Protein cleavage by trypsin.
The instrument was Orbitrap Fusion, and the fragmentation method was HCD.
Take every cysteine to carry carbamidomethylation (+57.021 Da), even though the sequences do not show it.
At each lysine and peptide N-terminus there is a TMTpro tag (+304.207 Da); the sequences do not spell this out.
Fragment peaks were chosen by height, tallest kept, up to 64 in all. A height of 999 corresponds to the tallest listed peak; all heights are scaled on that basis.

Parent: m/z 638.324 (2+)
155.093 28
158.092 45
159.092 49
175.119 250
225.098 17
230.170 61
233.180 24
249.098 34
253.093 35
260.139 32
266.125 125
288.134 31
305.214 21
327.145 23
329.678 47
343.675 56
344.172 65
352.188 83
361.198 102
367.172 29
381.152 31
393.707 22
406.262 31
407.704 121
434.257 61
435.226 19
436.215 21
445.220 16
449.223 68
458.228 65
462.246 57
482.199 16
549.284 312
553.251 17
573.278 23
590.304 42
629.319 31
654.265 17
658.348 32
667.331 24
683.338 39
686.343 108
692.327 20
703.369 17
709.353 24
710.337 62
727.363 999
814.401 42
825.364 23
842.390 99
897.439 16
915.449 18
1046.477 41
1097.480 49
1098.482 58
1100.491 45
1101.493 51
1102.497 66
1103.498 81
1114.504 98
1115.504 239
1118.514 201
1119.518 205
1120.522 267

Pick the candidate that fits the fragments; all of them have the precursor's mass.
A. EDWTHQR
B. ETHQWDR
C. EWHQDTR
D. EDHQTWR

Answer: D

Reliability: very high, 98%
Ion assignments:
y(1)-NH3 158.092
W immonium 159.092
y(1) 175.119
internal DH-CO 225.098
internal DH 253.093
internal TW-CO 260.139
internal HQ 266.125
internal TW 288.134
whole tag 305.214
y(2)-NH3 344.172
y(2) 361.198
internal HQT 367.172
internal DHQ 381.152
a(1) 406.262
b(4)^2+ 407.704
b(1) 434.257
y(3)-NH3 445.220
b(5)-H2O^2+ 449.223
b(5)^2+ 458.228
y(3) 462.246
internal DHQT 482.199
b(2) 549.284
internal HQTW 553.251
y(4)-NH3 573.278
y(4) 590.304
p-H2O^2+ 629.319
a(3) 658.348
b(3) 686.343
y(5)-H2O 709.353
y(5)-NH3 710.337
y(5) 727.363
b(4) 814.401
y(6)-NH3 825.364
y(6) 842.390
b(5)-H2O 897.439
b(5) 915.449